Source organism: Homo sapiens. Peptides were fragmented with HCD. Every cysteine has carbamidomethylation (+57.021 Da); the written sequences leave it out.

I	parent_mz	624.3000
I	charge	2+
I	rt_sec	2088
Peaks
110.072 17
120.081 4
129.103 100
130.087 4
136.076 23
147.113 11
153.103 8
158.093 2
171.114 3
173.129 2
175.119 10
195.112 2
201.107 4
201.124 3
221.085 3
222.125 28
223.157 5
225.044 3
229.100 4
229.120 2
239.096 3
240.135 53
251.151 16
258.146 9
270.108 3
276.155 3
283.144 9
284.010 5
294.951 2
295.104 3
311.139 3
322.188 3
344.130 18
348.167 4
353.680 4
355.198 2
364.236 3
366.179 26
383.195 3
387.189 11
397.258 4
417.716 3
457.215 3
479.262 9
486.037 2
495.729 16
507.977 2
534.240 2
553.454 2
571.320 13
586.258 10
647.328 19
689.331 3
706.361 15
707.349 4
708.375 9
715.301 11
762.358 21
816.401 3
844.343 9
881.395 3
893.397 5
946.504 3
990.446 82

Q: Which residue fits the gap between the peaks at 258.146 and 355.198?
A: Gap: 97.052 | Match: proline (P) | Residue mass: 97.053

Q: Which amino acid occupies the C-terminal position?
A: K, lysine.

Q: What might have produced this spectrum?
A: EKPMDLEEEK - 0.90

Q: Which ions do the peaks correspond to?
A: 129.103 y1-H2O; 130.087 y1-NH3; 147.113 y1; 240.135 b2-H2O; 258.146 b2; 276.155 y2; 344.130 int(PMD); 355.198 b3; 387.189 y3-H2O; 457.215 int(PMDL); 495.729 y8++; 534.240 y4; 586.258 int(PMDLE); 647.328 y5; 715.301 int(PMDLEE); 762.358 y6; 893.397 y7; 990.446 y8

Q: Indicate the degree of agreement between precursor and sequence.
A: The calculated m/z equals 624.2948; accordingly, the error equals +8.3 ppm.

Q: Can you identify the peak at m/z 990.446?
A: mz=990.446; ion=y8; description=the last 8 residues (PMDLEEEK), charge 1+